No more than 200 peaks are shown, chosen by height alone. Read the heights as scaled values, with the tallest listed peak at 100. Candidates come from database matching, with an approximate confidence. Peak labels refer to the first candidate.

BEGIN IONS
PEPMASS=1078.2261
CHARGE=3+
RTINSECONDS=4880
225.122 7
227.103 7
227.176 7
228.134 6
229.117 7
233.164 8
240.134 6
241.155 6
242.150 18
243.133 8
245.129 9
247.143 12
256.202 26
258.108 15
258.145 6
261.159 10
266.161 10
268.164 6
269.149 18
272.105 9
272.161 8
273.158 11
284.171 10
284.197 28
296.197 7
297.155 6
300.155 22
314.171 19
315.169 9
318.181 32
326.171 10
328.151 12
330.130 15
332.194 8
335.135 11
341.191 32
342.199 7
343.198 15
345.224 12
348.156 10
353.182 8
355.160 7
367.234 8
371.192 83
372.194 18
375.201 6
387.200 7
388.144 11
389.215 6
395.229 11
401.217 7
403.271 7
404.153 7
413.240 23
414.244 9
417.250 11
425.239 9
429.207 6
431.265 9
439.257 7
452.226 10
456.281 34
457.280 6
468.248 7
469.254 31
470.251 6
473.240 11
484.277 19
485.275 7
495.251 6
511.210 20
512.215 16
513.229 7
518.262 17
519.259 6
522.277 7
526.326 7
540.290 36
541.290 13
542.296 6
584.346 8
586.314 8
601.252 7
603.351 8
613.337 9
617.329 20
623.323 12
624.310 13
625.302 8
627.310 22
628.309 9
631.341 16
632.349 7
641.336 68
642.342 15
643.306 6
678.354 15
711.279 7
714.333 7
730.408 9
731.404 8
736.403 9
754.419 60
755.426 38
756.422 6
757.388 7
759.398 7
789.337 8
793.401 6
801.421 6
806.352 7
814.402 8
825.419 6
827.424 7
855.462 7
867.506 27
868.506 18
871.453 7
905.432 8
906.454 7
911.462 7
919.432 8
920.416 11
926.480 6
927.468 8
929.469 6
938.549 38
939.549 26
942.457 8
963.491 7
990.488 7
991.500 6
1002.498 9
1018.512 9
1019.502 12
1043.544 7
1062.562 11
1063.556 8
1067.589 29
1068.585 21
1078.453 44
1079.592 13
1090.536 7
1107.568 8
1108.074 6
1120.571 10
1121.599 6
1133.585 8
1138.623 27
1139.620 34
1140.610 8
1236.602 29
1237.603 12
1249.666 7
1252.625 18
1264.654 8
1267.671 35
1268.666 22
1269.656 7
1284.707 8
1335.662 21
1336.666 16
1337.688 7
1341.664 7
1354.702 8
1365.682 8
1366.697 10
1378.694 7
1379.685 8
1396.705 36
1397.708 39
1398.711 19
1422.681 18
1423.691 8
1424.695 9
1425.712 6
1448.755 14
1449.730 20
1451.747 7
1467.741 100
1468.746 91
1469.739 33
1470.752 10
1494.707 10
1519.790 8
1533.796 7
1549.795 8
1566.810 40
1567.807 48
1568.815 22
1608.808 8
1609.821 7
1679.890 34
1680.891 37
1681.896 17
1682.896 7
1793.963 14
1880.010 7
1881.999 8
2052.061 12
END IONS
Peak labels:
y2: 284.171
y3: 341.191
y4: 469.254
y5: 540.290
y6: 641.336
y7: 754.419
y8: 867.506
y9: 938.549
y10: 1067.589
y11: 1138.623
y12: 1267.671
y13: 1396.705
y14: 1467.741
y15: 1566.810
y16: 1679.890
y18: 1880.010
y21 2+: 1107.568
b3: 314.171
b4: 371.192
b5: 484.277
b6: 631.341
b7: 730.408
y2-H2O: 266.161
y4-NH3: 452.226
y6-H2O: 623.323
y6-NH3: 624.310
y7-H2O: 736.403
y11-NH3: 1121.599
y12-H2O: 1249.666
y13-H2O: 1378.694
y13-NH3: 1379.685
y14-H2O: 1449.730
y15-NH3: 1549.795
y26-NH3 2+: 1366.697
y28-NH3 2+: 1451.747
b4-H2O: 353.182
b6-H2O: 613.337
b14-H2O: 1422.681
a4: 343.198
a5: 456.281
a6: 603.351
internal EI-H2O: 225.122
internal LL: 227.176
internal IF-CO: 233.164
internal VGT-H2O: 240.134
internal EI: 243.133
internal FV: 247.143
internal VGT: 258.145
internal IF: 261.159
internal IGI: 284.197
internal EIG: 300.155
internal GIF: 318.181
internal AEE: 330.130
internal YGN: 335.135
internal EIGI: 413.240
internal GIFV: 417.250
internal IGIF: 431.265
b4 M+1: 372.194
internal EIGI M+1: 414.244
a5 M+1: 457.280
y5 M+1: 541.290
y5 M+2: 542.296
b6 M+1: 632.349
y6 M+1: 642.342
y7 M+1: 755.426
y7 M+2: 756.422
y8 M+1: 868.506
y9 M+1: 939.549
y10 M+1: 1068.585
y21 2+ M+1: 1108.074
y11 M+1: 1139.620
y12 M+1: 1268.666
y13 M+1: 1397.708
y13 M+2: 1398.711
b14-H2O M+1: 1423.691
b14-H2O M+2: 1424.695
y14 M+1: 1468.746
y14 M+2: 1469.739
y14 M+3: 1470.752
y15 M+1: 1567.807
y15 M+2: 1568.815
y16 M+1: 1680.891
y16 M+2: 1681.896
y16 M+3: 1682.896
Assignment: AEIGIFVGTMYGNSLLVAEEAEAILTAQGHK (99%)
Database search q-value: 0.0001
Organism: Escherichia coli
Observed mass: 3231.656 Da

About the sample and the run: The biological material was derived from Escherichia coli. Digestion enzyme: trypsin. Instrument: Q Exactive (fragmentation by HCD).